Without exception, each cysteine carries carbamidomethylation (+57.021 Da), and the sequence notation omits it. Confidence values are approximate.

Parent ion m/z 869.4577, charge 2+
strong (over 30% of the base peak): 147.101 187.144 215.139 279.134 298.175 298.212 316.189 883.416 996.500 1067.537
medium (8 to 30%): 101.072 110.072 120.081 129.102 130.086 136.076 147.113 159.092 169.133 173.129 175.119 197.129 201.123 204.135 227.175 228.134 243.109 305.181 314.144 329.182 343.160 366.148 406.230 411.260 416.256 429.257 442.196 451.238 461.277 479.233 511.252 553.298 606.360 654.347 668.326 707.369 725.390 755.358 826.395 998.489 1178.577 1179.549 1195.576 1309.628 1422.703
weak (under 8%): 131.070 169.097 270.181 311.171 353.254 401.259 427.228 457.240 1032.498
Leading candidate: TLTLNQALGASDFTTGK - very strong
Monoisotopic mass: 1736.8945 Da | Mass error: +3.7 ppm | Bonds covered: 14 of 16 | Specificity: one end was not made by the enzyme
Annotation: immonium Q (101.07) | immonium F (120.08) | y1-H2O (129.10) | y1-NH3 (130.09) | y1 (147.11) | a2 (187.14) | b2-H2O (197.13) | y2 (204.14) | b2 (215.14) | internal-LN (228.13) | internal-NQ (243.11) | b3-H2O (298.18) | y3 (305.18) | internal-TLN-H2O (311.17) | internal-NQA (314.14) | b3 (316.19) | internal-TLN (329.18) | y4 (406.23) | b4-H2O (411.26) | internal-LNQA (427.23) | internal-TLNQ (457.24) | y5 (553.30) | b6-NH3 (654.35) | y6 (668.33) | b7-NH3 (725.39) | y7 (755.36) | y8 (826.40) | y9 (883.42) | y10 (996.50) | y11 (1067.54) | y12-NH3 (1178.58) | y13 (1309.63)

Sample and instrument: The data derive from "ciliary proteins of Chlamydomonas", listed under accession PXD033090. Species sampled: Chlamydomonas reinhardtii. Experimental condition: strain: 21gr (CC-1690, mt+); genotype: wild type; material: cilia. Digestion was done with trypsin. MS instrument: Q Exactive HF | fragmentation: HCD.